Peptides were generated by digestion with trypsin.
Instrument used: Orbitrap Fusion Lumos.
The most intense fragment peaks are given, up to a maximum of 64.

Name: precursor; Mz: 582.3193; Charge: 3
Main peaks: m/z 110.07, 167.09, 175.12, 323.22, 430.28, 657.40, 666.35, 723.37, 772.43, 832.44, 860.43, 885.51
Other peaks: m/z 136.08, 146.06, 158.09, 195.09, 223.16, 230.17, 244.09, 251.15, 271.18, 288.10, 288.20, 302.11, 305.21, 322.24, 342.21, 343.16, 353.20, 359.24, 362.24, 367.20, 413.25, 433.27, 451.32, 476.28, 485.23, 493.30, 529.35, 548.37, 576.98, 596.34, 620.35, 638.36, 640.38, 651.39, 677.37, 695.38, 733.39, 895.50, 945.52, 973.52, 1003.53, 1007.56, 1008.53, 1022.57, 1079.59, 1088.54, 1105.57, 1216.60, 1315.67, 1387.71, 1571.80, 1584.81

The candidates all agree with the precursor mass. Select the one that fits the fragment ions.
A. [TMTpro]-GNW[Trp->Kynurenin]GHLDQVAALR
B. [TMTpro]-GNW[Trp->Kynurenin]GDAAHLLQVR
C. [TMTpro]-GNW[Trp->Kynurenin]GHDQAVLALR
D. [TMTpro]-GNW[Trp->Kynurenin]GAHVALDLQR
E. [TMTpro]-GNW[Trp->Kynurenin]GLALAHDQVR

[TMTpro]-GNW[Trp->Kynurenin]GHLDQVAALR (A). The number of matched b and y ions is 19 for A, 7 for B, 11 for C, 7 for D and 7 for E.

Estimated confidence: 90%
Assigned peaks:
175.12  y1
288.20  y2
359.24  y3
430.28  y4
529.35  y5
657.40  y6
772.43  y7
885.51  y8
1022.57  y9
1079.59  y10
362.24  b1
476.28  b2
666.35  b3
723.37  b4
860.43  b5
973.52  b6
1088.54  b7
1216.60  b8
1315.67  b9
158.09  y1-NH3
271.18  y2-NH3
342.21  y3-NH3
413.25  y4-NH3
640.38  y6-NH3
638.36  a3
695.38  a4
832.44  a5
945.52  a6
167.09  internal-GH-CO
195.09  internal-GH
223.16  internal-HL-CO
244.09  internal-DQ
251.15  internal-HL
343.16  internal-DQV
110.07  immonium H
305.21  tag ion